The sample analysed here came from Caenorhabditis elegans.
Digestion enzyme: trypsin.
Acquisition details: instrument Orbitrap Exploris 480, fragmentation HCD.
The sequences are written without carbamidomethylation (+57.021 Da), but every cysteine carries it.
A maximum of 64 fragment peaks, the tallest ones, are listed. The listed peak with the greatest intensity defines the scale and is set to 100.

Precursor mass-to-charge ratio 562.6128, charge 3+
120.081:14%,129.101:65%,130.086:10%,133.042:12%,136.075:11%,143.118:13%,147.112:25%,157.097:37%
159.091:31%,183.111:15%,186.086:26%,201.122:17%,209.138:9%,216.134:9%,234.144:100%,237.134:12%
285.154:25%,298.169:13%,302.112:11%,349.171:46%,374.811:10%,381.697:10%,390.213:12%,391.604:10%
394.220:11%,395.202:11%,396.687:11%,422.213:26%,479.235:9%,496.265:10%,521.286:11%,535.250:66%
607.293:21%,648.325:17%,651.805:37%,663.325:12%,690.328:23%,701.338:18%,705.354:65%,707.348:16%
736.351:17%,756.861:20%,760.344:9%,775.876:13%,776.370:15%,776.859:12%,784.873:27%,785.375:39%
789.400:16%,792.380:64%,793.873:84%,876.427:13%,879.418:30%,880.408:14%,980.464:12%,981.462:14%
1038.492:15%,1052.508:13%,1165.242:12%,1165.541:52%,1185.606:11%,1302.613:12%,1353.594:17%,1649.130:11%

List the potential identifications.
VGQVHGQTSSGLWDSK
Certainty: 0.99

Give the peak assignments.
129.10 is a2 | 130.09 is y1-NH3 | 147.11 is y1 | 157.10 is b2 | 159.09 is imm. W | 186.09 is internal GQ | 209.14 is internal VH-CO | 216.13 is y2-H2O | 234.14 is y2 | 237.13 is internal VH | 285.15 is b3 | 302.11 is internal WD | 349.17 is y3 | 395.20 is b8-H2O^2 | 422.21 is internal GQVH | 521.29 is b5 | 535.25 is y4 | 648.33 is y5 | 651.81 is y12^2 | 701.34 is y13^2 | 705.35 is y6 | 756.86 is y14-NH3^2 | 784.87 is y15-H2O^2 | 785.38 is y15-H2O^2 iso1 | 789.40 is b8-H2O | 792.38 is y7 | 793.87 is y15^2 | 876.43 is b9-H2O | 879.42 is y8 | 980.46 is y9 | 981.46 is b10 | 1038.49 is b11 | 1165.54 is y11 | 1302.61 is y12